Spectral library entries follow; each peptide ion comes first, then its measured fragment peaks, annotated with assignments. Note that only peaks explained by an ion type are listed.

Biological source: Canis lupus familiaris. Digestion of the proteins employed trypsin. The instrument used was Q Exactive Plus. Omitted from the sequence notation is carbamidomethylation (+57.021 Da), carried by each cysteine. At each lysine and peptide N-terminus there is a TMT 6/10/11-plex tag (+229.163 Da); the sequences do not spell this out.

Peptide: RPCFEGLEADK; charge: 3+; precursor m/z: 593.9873
```
[102.055,261] immonium E
[120.081,503] immonium F
[143.118,173] GL-CO internal
[171.113,70] GL internal
[230.170,999] intact tag
[376.275,911] y1
[386.271,155] b1
[460.236,245] b5++
[480.231,64] b6-NH3++
[488.747,258] b6++
[491.303,358] y2
[545.287,226] b7++
[562.340,501] y3
[587.982,110] precursor-H2O+++
[609.811,357] b8++
[626.328,193] b3-NH3
[645.330,84] b9++
[673.367,88] y4-H2O
[691.381,349] y4
[702.844,234] b10++
[773.392,89] b4-NH3
[804.472,74] y5
[861.487,143] y6
[919.464,81] b5
[959.457,200] b6-NH3
[976.485,161] b6
[1218.603,62] b8
```
Confidence in the match: almost certain

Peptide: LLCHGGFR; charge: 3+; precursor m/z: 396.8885
```
[110.072,999] immonium H
[112.087,38] immonium R-NH3
[120.081,259] immonium F
[133.043,177] immonium C(cam)
[158.092,76] y1-NH3
[167.093,14] HG-CO internal
[175.119,185] y1
[195.088,34] HG internal
[230.170,350] intact tag
[262.118,14] GGF internal
[287.148,82] y5++
[298.096,16] CH internal
[305.160,38] y2-NH3
[315.259,104] a1
[322.187,14] y2
[343.254,356] b1
[362.182,21] y3-NH3
[367.163,16] y6++
[377.219,14] b4++
[379.208,61] y3
[405.728,15] b5++
[419.203,48] y4-NH3
[428.344,47] a2
[436.230,398] y4
[456.338,241] b2
[573.289,90] y5
[588.374,83] a3
[616.369,124] b3
[733.319,24] y6
[846.403,12] y7
```
Confidence in the match: almost certain

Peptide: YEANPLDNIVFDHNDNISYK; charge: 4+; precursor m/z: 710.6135
```
[102.055,145] immonium E
[110.072,999] immonium H
[120.081,620] immonium F
[136.076,584] immonium Y
[183.149,144] PL-CO internal
[211.143,78] PL internal
[225.098,76] DH-CO internal
[230.077,139] DN internal
[230.170,765] intact tag
[253.092,78] DH internal
[326.171,185] PLD internal
[376.275,732] y1
[522.278,146] b2
[539.338,223] y2
[593.313,205] b3
[610.317,104] y8++
[626.370,402] y3
[679.354,88] y15+++
[690.325,72] b4-NH3
[707.355,929] b4
[790.900,108] y11++
[1032.514,92] b7
[1082.559,112] y7
```
Confidence in the match: almost certain

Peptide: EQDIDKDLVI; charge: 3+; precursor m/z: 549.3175
```
[101.071,130] immonium Q
[102.055,43] immonium E
[132.102,100] y1
[230.170,599] intact tag
[331.216,33] a1
[359.212,94] b1
[487.272,65] b2
[588.318,188] DKD internal
[594.337,53] b6++
[602.296,336] b3
[651.850,999] b7++
[701.400,51] DIDK internal
[708.391,217] b8++
[757.920,33] b9++
[830.405,59] b5
```
Confidence in the match: almost certain

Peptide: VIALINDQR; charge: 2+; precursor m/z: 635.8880
```
[101.071,32] immonium Q
[112.087,71] immonium R-NH3
[157.108,32] y1-H2O
[158.092,92] y1-NH3
[175.119,279] y1
[185.128,34] IA internal
[230.170,595] intact tag
[285.166,43] y2-H2O
[286.151,129] y2-NH3
[298.211,31] IAL internal
[301.243,210] a1
[303.177,999] y2
[329.238,318] b1
[414.330,26] a2
[442.322,184] b2
[513.360,259] b3
[626.443,225] b4
[645.330,28] y5
[739.528,70] b5
[758.415,26] y6
[829.452,81] y7
[853.568,27] b6
[942.535,116] y8
[968.597,187] b7
```
Confidence in the match: almost certain

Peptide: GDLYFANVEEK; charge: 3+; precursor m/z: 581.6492
```
[102.055,124] immonium E
[120.081,999] immonium F
[136.076,534] immonium Y
[191.118,39] FA-CO internal
[219.113,101] FA internal
[230.170,611] intact tag
[376.275,475] y1
[402.218,208] b2
[487.307,120] a3
[505.317,278] y2
[515.304,241] b3
[616.351,48] y3-H2O
[634.359,271] y3
[650.367,87] a4
[678.365,518] b4
[733.430,70] y4
[797.442,60] a5
[825.435,187] b5
[847.467,41] y5
[896.469,106] b6
[1010.513,96] b7
```
Confidence in the match: almost certain